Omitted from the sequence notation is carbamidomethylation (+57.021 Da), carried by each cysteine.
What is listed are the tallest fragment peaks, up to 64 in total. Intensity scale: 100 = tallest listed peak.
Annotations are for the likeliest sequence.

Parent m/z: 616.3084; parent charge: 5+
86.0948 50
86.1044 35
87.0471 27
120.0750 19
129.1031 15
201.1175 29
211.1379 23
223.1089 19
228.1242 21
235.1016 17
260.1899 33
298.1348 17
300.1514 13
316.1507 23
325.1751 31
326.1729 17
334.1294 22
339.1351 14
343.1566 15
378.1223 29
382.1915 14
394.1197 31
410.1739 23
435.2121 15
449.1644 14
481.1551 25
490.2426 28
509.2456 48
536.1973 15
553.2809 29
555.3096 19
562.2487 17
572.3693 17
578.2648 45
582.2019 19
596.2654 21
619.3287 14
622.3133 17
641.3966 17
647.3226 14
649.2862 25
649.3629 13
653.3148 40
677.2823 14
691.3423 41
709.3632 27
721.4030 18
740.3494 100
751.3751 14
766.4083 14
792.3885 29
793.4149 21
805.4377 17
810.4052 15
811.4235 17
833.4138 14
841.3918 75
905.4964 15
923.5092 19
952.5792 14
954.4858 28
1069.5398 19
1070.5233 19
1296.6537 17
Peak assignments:
490.2426: y_4
653.3148: y_5
740.3494: y_6
841.3918: y_7
954.4858: y_8
1296.6537: y_11
316.1507: b_3
649.2862: b_6
833.4138: b_8
129.1031: y_1-H2O
298.1348: b_3-H2O
481.1551: int(SYDD)
86.0948: immonium L/I
Rank 1: LSDFDAIASNHVSITPLNLDLTSYDDLK, probability 90%
PTMs: none | Molecular formula: C136H213N33O48 | Theoretical neutral mass: 3076.5241 Da | Share of listed intensity explained: 30% | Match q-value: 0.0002 | Order not shown by the fragments: L1-D3, F4-A6, I7-A8, S9-L17, N18-D20, D25-K28

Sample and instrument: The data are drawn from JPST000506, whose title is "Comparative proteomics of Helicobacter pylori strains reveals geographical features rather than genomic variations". The sample: organism: Helicobacter pylori. For digestion, trypsin was used.